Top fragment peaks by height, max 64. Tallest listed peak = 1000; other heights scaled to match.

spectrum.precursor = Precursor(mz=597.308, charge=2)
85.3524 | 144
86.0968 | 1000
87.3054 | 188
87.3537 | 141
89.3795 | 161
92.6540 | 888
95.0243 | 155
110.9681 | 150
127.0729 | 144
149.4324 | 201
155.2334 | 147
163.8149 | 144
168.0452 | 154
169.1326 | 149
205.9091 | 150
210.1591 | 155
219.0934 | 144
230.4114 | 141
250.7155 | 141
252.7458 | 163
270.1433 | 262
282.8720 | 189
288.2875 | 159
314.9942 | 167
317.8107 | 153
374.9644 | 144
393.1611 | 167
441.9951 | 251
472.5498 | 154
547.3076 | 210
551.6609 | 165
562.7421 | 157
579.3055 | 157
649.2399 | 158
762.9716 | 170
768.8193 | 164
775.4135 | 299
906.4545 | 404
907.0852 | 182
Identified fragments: 86.0968 L/I immonium, 270.1433 b(3)-H2O+, 547.3076 y(5)+, 775.4135 y(7)+, 906.4545 y(8)+
Matches:
* SSLMDIEASLK (prob. 0.90)
Modified residues: none; Share of listed intensity explained: 26%; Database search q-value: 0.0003; Order not fixed by the main ion series: S1-L3, D5-I6, E7-K11

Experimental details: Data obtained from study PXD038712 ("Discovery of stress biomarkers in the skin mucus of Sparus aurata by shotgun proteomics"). The origin of the sample is Sparus aurata. Conditions of this sample: material: skin mucus; treatment: hypoxia. Proteins were proteolysed with trypsin. Measurements were performed with Q Exactive as the instrument.